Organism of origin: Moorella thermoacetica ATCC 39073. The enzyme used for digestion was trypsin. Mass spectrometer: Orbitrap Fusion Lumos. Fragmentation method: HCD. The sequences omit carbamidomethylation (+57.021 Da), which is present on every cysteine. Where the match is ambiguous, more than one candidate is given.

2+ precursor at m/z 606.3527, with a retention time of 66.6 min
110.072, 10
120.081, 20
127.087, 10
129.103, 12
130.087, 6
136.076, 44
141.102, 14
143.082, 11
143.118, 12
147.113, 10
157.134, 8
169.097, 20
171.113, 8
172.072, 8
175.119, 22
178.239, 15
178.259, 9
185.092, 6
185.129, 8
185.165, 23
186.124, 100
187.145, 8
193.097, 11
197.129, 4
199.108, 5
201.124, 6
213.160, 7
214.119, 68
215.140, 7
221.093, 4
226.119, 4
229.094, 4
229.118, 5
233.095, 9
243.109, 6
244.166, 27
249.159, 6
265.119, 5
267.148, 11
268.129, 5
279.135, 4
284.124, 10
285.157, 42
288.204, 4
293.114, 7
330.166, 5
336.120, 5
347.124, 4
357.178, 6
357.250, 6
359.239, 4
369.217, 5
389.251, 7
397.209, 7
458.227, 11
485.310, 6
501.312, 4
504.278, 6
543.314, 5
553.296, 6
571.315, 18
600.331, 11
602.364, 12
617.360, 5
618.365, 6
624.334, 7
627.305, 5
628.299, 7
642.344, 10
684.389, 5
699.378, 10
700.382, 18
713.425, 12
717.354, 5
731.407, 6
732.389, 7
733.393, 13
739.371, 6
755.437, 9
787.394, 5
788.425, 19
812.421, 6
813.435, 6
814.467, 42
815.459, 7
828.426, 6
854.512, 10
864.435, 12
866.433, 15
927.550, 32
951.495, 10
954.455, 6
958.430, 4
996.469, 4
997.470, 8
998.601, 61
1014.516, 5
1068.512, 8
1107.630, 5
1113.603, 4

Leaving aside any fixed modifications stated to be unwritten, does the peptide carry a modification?
No.

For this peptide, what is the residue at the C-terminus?
The residue is lysine (K).

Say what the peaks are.
- y1-H2O, 129.10
- y1-NH3, 130.09
- y1, 147.11
- a2, 186.12
- b2, 214.12
- y2, 244.17
- b3-H2O, 267.15
- b3-NH3, 268.13
- b3, 285.16
- internal TLD, 330.17
- internal LDQ, 357.18
- y3, 357.25
- internal TLDQ, 458.23
- y4, 485.31
- y5, 600.33
- y6, 713.43
- y7, 814.47
- y8, 927.55
- y9, 998.60

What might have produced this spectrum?
NVAITLDQLPK [99%]